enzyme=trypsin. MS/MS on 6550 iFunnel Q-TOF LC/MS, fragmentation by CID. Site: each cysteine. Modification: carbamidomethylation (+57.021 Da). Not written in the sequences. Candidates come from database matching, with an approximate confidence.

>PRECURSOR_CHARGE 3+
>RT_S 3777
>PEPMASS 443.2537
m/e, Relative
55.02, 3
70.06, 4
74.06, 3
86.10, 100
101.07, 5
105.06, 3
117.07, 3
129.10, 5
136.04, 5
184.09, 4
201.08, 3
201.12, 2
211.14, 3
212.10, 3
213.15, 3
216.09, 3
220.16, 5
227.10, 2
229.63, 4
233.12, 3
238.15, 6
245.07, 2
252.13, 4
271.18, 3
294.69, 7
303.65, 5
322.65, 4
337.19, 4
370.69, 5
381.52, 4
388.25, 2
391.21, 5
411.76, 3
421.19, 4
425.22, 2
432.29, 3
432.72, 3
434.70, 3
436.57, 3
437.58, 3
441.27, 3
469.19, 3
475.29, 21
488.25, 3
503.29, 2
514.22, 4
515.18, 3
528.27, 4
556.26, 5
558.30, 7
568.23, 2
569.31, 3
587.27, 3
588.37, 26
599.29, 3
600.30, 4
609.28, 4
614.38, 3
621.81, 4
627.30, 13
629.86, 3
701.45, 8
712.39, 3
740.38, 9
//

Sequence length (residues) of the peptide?
Length: 12 residues.

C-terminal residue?
Lysine, written K.

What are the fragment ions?
- 388.25: y3 +QIK
- 475.29: y4 +S
- 588.37: y5 +L
- 294.69: y5++
- 701.45: y6 +L
- 211.14: b2 +LP
- 556.26: b5 +TDE
- 627.30: b6 +A
- 740.38: b7 +L
- 229.63: y4-NH3++
- 609.28: b6-H2O
- 712.39: a7
- 437.58: precursor-NH3+++
- 201.08: int(EA)
- 201.12: int(LS)
- 70.06: imm. P
- 86.10: imm. L/I

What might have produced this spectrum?
1) LPTDEALLSQIK (almost certain, 99%)